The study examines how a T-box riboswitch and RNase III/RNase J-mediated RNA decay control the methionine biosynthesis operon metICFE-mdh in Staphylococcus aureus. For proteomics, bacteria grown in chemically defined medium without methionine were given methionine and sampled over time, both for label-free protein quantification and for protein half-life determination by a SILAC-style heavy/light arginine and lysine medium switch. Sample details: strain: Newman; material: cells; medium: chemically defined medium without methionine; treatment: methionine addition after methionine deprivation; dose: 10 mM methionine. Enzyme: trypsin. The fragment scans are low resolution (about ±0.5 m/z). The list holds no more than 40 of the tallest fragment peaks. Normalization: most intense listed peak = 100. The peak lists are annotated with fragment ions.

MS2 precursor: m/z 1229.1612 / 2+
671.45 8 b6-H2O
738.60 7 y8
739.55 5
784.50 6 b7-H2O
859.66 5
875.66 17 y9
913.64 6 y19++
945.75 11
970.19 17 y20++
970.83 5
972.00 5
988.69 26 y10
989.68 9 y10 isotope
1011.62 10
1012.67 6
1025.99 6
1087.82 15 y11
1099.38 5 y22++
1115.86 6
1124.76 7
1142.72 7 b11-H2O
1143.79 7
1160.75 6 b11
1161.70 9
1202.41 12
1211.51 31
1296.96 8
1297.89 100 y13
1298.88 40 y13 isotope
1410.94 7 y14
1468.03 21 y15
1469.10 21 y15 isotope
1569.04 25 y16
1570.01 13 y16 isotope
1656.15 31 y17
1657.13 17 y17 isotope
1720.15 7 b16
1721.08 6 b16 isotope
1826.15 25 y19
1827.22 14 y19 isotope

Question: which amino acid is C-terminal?
Lysine (K)

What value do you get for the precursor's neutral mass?
2456.308 Da, i.e. (m/z − 1.00728) × 2.

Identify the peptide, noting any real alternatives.
* EMEEIGLSTGLPLVLHGGTGIPTK(+8.01) [confident, 99%]

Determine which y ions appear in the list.
y8, y9, y10, y11, y13, y14, y15, y16, y17, y19, y20 and y22.

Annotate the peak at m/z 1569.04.
The identity of the m/z 1569.04 peak is y16: the last 16 residues (TGLPLVLHGGTGIPTK), charge 1+.

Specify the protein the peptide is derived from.
Fructose-bisphosphate aldolase (fba, P67477), residues 194 to 217.

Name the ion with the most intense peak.
The ion y13 accounts for m/z 1297.89: the last 13 residues (PLVLHGGTGIPTK), charge 1+.